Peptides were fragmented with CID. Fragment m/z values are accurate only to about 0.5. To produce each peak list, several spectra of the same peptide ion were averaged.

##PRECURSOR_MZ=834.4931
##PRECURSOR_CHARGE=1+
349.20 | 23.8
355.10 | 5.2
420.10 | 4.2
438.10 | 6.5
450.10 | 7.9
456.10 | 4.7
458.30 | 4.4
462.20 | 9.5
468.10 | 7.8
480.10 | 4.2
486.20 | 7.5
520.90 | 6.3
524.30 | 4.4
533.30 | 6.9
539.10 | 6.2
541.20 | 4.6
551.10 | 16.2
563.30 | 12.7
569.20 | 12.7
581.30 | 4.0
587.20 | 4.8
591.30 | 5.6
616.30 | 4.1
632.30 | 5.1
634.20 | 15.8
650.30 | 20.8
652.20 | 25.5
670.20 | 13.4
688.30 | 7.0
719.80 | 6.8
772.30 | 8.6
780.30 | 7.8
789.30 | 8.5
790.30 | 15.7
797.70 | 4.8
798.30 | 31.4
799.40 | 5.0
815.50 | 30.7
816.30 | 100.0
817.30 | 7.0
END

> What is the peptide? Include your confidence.
LASTLTTK
Confidence: 0.99

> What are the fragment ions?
{"y3": 349.20, "b4-H2O": 355.10, "y4": 462.20, "y5": 563.30, "b6-H2O": 569.20, "y6": 650.30, "b7-H2O": 670.20, "precursor-H2O": 816.30}